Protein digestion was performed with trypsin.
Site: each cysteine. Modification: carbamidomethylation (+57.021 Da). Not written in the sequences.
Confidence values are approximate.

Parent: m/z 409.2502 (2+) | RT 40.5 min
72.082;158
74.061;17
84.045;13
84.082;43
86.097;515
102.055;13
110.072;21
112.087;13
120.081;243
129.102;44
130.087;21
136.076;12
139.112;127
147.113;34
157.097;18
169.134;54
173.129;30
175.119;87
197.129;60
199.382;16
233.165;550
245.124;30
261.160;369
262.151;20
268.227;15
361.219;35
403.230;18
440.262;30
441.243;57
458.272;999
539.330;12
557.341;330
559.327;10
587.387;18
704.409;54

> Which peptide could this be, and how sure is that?
* LFVPVSR	almost certain, 99%

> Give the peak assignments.
72.082 [Imm-V], 86.097 [Imm-L/I], 112.087 [Imm-R-NH3], 120.081 [Imm-F], 169.134 [int VP-CO], 175.119 [y1], 197.129 [int VP], 233.165 [a2], 245.124 [y2-NH3], 261.160 [b2], 262.151 [y2], 361.219 [y3], 440.262 [y4-H2O], 441.243 [y4-NH3], 458.272 [y4], 539.330 [y5-H2O], 557.341 [y5], 704.409 [y6]

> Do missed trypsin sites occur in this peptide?
Missed cleavages: none.

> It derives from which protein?
B41 domain-containing protein (A0A3Q0KHF0), residues 673 to 679.

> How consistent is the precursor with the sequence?
Theory gives m/z 409.2502; the error is then +0.1 ppm.